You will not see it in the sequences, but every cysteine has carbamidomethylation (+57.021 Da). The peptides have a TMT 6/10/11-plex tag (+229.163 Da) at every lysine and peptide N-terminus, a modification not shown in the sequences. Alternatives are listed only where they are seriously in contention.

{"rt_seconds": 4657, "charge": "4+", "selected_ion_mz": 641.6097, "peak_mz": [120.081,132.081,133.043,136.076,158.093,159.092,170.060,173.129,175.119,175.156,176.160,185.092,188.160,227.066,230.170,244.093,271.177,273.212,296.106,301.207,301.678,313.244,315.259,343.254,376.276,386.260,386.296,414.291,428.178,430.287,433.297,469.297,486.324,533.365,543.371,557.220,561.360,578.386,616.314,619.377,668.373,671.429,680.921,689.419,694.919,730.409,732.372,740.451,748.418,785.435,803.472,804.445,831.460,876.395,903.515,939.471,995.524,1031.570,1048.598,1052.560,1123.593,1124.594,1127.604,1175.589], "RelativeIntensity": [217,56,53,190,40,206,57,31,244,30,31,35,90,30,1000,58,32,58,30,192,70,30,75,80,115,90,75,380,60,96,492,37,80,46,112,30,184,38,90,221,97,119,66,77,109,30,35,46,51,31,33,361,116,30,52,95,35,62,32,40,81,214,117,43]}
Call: ALFQDVQKPSQDEWGK
How sure: near certain
Chemical formula: C108[13C]12H186N25[15N]3O33; Calculated mass: 2562.4051 Da; Precursor mass error: +1.8 ppm; Matched intensity: 62%; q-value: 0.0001; Neutral mass: 2562.410 Da; Stretches of unproven order: P9-D12
Explained peaks: F immonium at 120.08, W immonium at 159.09, int(PS) at 185.09, intact tag at 230.17, int(QD) at 244.09, a1+ at 273.21, b1+ at 301.21, y3-NH3++ at 301.68, y1+ at 376.28, a2+ at 386.30, b2+ at 414.29, int(PSQD) at 428.18, y2+ at 433.30, int(QK) at 486.32, a3+ at 533.37, int(PSQDE) at 557.22, b3+ at 561.36, y3+ at 619.38, b4+ at 689.42, b8++ at 694.92, y4-H2O+ at 730.41, y4+ at 748.42, b5+ at 804.45, b6+ at 903.52, b7+ at 1031.57, y15-NH3++ at 1123.59, y8+ at 1175.59

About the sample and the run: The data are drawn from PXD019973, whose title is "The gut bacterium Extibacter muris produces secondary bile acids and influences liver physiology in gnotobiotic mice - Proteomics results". The biological material was derived from Mus musculus. Conditions of this sample: material: liver. Digestion enzyme: trypsin. Acquisition was done on Q Exactive HF.